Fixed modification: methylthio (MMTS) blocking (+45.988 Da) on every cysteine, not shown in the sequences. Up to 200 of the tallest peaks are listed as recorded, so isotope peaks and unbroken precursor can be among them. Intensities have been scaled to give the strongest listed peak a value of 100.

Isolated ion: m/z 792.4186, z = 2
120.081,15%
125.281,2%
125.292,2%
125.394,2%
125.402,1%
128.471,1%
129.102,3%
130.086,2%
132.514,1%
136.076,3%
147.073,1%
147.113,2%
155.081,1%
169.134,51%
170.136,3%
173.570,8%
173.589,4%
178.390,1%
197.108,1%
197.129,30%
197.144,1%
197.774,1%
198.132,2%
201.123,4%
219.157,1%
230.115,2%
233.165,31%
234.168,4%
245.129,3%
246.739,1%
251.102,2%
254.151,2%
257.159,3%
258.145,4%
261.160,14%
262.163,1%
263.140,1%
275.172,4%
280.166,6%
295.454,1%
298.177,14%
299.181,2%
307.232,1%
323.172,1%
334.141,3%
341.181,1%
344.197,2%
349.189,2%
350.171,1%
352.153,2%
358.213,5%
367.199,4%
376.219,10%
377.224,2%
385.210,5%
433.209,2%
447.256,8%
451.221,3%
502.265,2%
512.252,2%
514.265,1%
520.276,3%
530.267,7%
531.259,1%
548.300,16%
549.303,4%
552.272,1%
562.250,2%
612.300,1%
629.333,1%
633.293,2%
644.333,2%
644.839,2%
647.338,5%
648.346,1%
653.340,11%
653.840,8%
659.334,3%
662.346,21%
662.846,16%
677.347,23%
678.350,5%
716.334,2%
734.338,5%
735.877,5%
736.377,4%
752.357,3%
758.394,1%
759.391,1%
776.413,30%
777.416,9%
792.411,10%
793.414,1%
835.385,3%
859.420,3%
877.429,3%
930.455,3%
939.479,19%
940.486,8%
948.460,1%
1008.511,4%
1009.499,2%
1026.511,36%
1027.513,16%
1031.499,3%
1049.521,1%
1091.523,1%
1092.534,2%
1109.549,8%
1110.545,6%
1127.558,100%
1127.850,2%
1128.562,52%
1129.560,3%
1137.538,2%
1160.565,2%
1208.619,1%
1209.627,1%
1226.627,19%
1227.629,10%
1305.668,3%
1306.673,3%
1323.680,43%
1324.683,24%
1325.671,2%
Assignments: 147.113 -> y1 | 275.172 -> y2 | 376.219 -> y3 | 447.256 -> y4 | 548.300 -> y5 | 677.347 -> y6 | 776.413 -> y7 | 939.479 -> y8 | 1026.511 -> y9 | 1127.558 -> y10 | 1226.627 -> y11 | 1323.680 -> y12 | 662.346 -> y12++ | 735.877 -> y13++ | 261.160 -> b2 | 358.213 -> b3 | 1208.619 -> b11 | 129.102 -> y1-H2O | 130.086 -> y1-NH3 | 257.159 -> y2-H2O | 258.145 -> y2-NH3 | 659.334 -> y6-H2O | 759.391 -> y7-NH3 | 1109.549 -> y10-H2O | 1305.668 -> y12-H2O | 653.340 -> y12-H2O++ | 233.165 -> a2 | 169.134 -> internal-PV-CO | 197.129 -> internal-PV | 201.123 -> internal-VT | 230.115 -> internal-TQ | 245.129 -> internal-FP | 251.102 -> internal-SY | 263.140 -> internal-YV | 280.166 -> internal-PVT-H2O | 298.177 -> internal-PVT | 334.141 -> internal-TSY-H2O | 344.197 -> internal-FPV | 350.171 -> internal-SYV | 352.153 -> internal-TSY | 385.210 -> internal-PVTS | 451.221 -> internal-VTSY | 647.338 -> internal-PVTSYV | 120.081 -> imm. F | 136.076 -> imm. Y | 170.136 -> internal-PV-CO isotope | 198.132 -> internal-PV isotope | 234.168 -> a2 isotope | 262.163 -> b2 isotope | 299.181 -> internal-PVT isotope | 377.224 -> y3 isotope | 549.303 -> y5 isotope | 648.346 -> internal-PVTSYV isotope | 653.840 -> y12-H2O++ isotope | 662.846 -> y12++ isotope | 678.350 -> y6 isotope | 736.377 -> y13++ isotope | 777.416 -> y7 isotope | 940.486 -> y8 isotope | 1027.513 -> y9 isotope | 1110.545 -> y10-H2O isotope | 1128.562 -> y10 isotope | 1129.560 -> y10 2nd isotope | 1209.627 -> b11 isotope | 1227.629 -> y11 isotope | 1306.673 -> y12-H2O isotope | 1324.683 -> y12 isotope
Top candidate: IFPVTSYVETATQK
Certainty: 0.99
Other candidates: nothing close
Mods: none | Precursor mass error: -1.0 ppm | Backbone bonds with an ion: 13 of 13 | From protein: Prolactin-induced protein (Sval2, Q99N75) | Precursor neutral mass: 1582.823 Da

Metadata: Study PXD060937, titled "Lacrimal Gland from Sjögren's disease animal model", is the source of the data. Organism(s): Mus musculus. Recorded for this sample: material: lacrimal gland; strain: NOR/LtJ (NOD-derived); health: Sjögren's disease model (dry eye); time: 38 weeks of age; extract: urea lysate, S-Trap tryptic digest. Proteins were cut into peptides with trypsin. Setup: Orbitrap Fusion ETD, HCD.